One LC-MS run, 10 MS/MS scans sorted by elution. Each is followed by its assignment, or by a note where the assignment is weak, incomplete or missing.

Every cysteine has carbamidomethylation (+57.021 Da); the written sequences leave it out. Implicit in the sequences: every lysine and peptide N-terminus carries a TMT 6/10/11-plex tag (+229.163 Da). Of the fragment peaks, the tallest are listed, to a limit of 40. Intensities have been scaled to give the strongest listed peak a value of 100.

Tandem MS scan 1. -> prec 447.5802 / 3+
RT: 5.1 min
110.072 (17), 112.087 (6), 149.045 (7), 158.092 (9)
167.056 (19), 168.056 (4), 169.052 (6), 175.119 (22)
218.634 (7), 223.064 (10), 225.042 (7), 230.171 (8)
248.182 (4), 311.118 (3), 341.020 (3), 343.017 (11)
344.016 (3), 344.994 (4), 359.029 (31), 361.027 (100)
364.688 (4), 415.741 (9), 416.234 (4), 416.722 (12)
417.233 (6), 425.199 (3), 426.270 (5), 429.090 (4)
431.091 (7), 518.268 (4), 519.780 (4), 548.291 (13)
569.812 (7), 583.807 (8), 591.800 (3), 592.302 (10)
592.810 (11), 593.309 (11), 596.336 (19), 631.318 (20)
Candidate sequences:
1. GRP[Oxidation]GPP[Oxidation]GSAGAR [moderate]
Fragment assignments: 175.119 = y1, 631.318 = y7, 596.336 = b4-NH3, 548.291 = b10++, 158.092 = y1-NH3, 230.171 = whole tag, 583.807 = b11++, 112.087 = immonium R-NH3, 426.270 = b2-NH3, 364.688 = y8++, 518.268 = y6, 519.780 = b9++

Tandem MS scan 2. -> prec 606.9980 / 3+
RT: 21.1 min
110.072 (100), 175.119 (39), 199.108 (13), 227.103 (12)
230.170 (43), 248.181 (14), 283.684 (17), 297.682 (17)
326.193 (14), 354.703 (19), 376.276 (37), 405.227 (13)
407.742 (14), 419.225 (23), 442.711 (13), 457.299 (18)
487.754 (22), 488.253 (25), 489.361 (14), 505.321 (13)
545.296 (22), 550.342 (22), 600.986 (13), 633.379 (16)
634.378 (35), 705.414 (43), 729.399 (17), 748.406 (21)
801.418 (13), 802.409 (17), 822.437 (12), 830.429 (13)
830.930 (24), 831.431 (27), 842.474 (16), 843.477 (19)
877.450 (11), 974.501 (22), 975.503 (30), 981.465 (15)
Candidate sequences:
1. YLQAHPEDQEK with an M+3 precursor [very high]
Theoretical neutral mass: 1814.9569 Da
Bond coverage: 8 of 10
Organism: Rattus norvegicus
Fragment assignments: 110.072 = immonium H, 230.170 = whole tag, 705.414 = b4, 376.276 = y1, 634.378 = b3, 975.503 = y6 iso1, 488.253 = y6++ iso1, 974.501 = y6, 487.754 = y6++, 748.406 = y4, 843.477 = b5 iso1, 842.474 = b5, 633.379 = y3, 505.321 = y2, 877.450 = y5

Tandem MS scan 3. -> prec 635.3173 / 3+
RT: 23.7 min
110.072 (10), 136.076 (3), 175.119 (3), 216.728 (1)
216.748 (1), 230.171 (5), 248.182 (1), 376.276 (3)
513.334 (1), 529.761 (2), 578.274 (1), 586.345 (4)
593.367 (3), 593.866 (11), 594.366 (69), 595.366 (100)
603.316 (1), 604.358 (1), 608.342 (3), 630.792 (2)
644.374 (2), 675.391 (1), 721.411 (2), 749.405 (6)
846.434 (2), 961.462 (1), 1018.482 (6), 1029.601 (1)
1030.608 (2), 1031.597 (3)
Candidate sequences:
1. PTGTYHGDSDLQLDR [very high]
Theoretical neutral mass: 1902.9275 Da
Bond coverage: 7 of 14
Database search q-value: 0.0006
Organism: Rattus norvegicus
Cleavage: one end was not made by the enzyme
Fragment assignments: 110.072 = immonium H, 1018.482 = y9, 749.405 = b5, 230.171 = whole tag, 586.345 = b4, 175.119 = y1, 136.076 = immonium Y, 630.792 = b10++, 846.434 = y7, 644.374 = y5, 721.411 = a5, 529.761 = b8++, 578.274 = y10++, 961.462 = y8

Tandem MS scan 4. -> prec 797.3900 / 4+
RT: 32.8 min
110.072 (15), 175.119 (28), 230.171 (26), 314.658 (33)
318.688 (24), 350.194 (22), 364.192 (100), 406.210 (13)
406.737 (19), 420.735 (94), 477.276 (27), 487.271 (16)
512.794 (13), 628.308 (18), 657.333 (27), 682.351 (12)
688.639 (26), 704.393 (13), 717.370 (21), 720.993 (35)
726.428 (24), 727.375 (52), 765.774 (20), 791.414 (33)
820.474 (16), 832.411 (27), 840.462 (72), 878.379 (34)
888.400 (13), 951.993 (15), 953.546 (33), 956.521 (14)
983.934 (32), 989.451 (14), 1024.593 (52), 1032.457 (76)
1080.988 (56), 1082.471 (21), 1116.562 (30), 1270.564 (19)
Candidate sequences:
1. HTCVLIAPPPNPCLDGSHTCAPEGQAR with an M+2 precursor [very high]
Theoretical neutral mass: 3183.5215 Da
Bond coverage: 13 of 26
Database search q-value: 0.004
Organism: Rattus norvegicus
Fragment assignments: 364.192 = b4++, 420.735 = b5++, 1032.457 = y19++, 840.462 = b5, 1080.988 = y20++, 1024.593 = b7, 727.375 = b4, 720.993 = y20+++, 878.379 = y16++, 314.658 = b3++, 953.546 = b6, 983.934 = y18++, 175.119 = y1, 477.276 = b6++, 657.333 = y6, 688.639 = y19+++, 230.171 = whole tag, 1270.564 = y12, 628.308 = b3, 110.072 = immonium H, 989.451 = y9, 406.210 = internal-PPPN, 512.794 = b7++, 888.400 = y8

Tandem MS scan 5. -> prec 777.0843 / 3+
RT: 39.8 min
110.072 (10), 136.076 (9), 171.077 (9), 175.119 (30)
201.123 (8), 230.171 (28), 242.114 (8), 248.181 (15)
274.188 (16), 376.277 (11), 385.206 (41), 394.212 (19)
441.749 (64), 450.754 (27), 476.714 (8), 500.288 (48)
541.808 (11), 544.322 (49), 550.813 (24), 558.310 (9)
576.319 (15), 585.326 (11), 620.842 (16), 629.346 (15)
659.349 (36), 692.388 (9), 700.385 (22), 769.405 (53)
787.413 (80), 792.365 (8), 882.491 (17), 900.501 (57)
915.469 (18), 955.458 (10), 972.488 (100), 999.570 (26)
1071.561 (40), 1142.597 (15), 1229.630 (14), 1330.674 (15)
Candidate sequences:
1. QEAAASLVTSAVGQQN[Deamidated]GNVVR [moderate]
2. QEAAASLVTSAVGQ[Deamidated]QNGNVVR [very low]
The doubt is over which residue is modified.
Organism: Rattus norvegicus
Fragment assignments for the leading candidate: 972.488 = y9, 787.413 = b6, 900.501 = b7, 769.405 = b6-H2O, 544.322 = y5, 1071.561 = y10, 659.349 = y6, 175.119 = y1, 230.171 = whole tag, 999.570 = b8, 700.385 = b5, 394.212 = y7++, 915.469 = y8, 882.491 = b7-H2O, 274.188 = y2, 1330.674 = y13, 629.346 = b4, 1142.597 = y11, 1229.630 = y12, 955.458 = y9-NH3, 558.310 = b3, 201.123 = internal-SL

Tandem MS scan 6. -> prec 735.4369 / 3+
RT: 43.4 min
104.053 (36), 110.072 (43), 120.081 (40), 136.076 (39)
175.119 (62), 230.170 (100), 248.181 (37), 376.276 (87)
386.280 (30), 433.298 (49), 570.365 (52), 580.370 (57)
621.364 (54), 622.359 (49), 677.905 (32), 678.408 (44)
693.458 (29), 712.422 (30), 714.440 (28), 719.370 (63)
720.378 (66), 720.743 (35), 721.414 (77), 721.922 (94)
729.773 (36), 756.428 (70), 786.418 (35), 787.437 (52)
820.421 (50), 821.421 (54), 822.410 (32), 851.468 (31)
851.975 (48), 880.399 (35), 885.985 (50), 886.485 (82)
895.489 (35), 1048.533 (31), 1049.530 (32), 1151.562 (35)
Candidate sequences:
1. VKPLQDQN[Deamidated]ELFGK [low]
2. VKPLQDQ[Deamidated]NELFGK [very low]
The doubt is over which residue is modified.
Fragment assignments for the leading candidate: 230.170 = whole tag, 376.276 = y1, 756.428 = b9++, 580.370 = y3, 570.365 = b6++, 433.298 = y2, 120.081 = immonium F, 693.458 = y4

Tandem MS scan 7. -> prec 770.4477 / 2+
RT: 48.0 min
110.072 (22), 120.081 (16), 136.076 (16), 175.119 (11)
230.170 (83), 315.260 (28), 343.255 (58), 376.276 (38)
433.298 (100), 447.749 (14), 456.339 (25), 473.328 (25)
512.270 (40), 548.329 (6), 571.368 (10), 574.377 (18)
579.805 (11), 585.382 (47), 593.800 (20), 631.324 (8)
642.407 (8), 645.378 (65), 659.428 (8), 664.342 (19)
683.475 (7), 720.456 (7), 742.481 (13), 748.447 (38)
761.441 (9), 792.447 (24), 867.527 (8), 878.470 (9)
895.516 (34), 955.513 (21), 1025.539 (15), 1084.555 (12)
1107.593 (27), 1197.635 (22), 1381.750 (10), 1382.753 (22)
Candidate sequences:
1. ILEYFPN[Deamidated]GK [very high]
Theoretical neutral mass: 1538.8750 Da
Bond coverage: 8 of 8
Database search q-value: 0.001
Organism: Rattus norvegicus
Fragment assignments: 433.298 = y2, 230.170 = whole tag, 645.378 = y4, 343.255 = b1, 585.382 = b3, 376.276 = y1, 748.447 = b4, 895.516 = b5, 315.260 = a1, 1107.593 = b7, 456.339 = b2, 792.447 = y5, 1197.635 = y8, 955.513 = y6, 120.081 = immonium F, 136.076 = immonium Y, 1084.555 = y7, 761.441 = precursor-H2O++, 720.456 = a4, 548.329 = y3

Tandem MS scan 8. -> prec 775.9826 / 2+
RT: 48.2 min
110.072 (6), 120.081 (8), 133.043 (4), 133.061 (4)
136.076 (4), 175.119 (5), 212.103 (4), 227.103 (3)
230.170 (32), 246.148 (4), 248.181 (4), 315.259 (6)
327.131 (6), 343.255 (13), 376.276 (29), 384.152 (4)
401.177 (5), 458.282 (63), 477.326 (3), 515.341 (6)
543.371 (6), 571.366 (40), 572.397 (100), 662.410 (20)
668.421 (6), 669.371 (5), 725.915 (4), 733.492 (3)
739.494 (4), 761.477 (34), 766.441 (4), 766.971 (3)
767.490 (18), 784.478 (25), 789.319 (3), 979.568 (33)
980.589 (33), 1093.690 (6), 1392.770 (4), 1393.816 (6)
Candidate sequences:
1. LDIPVPDPVK [very high]
Theoretical neutral mass: 1549.9485 Da
Bond coverage: 7 of 9
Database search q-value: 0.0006
Organism: Rattus norvegicus
Cleavage: one end was not made by the enzyme
Fragment assignments: 572.397 = y3, 458.282 = b2, 571.366 = b3, 979.568 = b7, 230.170 = whole tag, 376.276 = y1, 784.478 = y5, 767.490 = b5, 343.255 = b1, 668.421 = b4, 543.371 = a3, 315.259 = a1, 1093.690 = y8, 739.494 = a5, 766.971 = precursor-H2O++

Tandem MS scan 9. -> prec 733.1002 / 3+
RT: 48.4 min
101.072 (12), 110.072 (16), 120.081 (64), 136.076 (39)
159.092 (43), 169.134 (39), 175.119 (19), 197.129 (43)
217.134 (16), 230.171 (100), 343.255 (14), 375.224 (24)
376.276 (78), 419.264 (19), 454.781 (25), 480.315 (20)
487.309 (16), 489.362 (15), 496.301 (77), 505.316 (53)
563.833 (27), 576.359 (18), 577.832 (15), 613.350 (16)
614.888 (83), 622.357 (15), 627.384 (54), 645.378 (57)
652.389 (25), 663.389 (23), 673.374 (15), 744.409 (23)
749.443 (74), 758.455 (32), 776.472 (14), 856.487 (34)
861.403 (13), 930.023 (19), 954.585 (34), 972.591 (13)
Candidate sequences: no confident match

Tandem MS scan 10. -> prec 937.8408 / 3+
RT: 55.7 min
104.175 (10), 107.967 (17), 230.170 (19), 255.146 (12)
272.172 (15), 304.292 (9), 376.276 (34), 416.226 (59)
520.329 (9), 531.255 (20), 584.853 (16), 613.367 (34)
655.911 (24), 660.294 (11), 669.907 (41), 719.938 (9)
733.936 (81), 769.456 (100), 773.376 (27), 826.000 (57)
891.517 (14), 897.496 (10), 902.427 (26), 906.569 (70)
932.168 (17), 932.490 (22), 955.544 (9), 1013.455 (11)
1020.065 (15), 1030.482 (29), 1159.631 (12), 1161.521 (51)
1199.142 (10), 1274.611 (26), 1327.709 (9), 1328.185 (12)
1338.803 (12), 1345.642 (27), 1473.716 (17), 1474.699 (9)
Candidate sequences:
1. LKD[Dehydrated]LEEGIQALMQELEDGSPR [low]
2. LKDLE[Dehydrated]EGIQALMQELEDGSPR [very low]
The doubt is over which residue is modified.
Organism: Rattus norvegicus
Fragment assignments for the leading candidate: 769.456 = b10++, 733.936 = b9++, 416.226 = y4, 826.000 = b11++, 1161.521 = y10, 669.907 = b8++, 613.367 = b7++, 1030.482 = y9, 773.376 = y7, 1345.642 = y12, 1274.611 = y11, 902.427 = y8, 531.255 = y5, 230.170 = whole tag, 1473.716 = y13, 932.168 = precursor-NH3+++, 584.853 = b6++, 1020.065 = b14++, 272.172 = y2, 891.517 = b12++, 1338.803 = b8, 255.146 = y2-NH3, 1013.455 = y9-NH3, 660.294 = y6, 520.329 = b5++, 955.544 = b13++

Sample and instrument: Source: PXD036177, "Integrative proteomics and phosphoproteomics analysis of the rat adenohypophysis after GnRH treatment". Sample source (organism): Rattus norvegicus. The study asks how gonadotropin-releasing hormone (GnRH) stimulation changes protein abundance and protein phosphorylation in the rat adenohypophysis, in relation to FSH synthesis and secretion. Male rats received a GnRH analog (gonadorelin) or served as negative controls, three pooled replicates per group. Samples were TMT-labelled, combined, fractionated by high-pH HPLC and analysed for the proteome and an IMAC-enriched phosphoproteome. Experimental condition: material: adenohypophysis; multiplexed conditions: negative control and GnRH (gonadorelin) treated. The digest was prepared with trypsin. The measurements used Q Exactive HF as the mass spectrometer and HCD for fragmentation.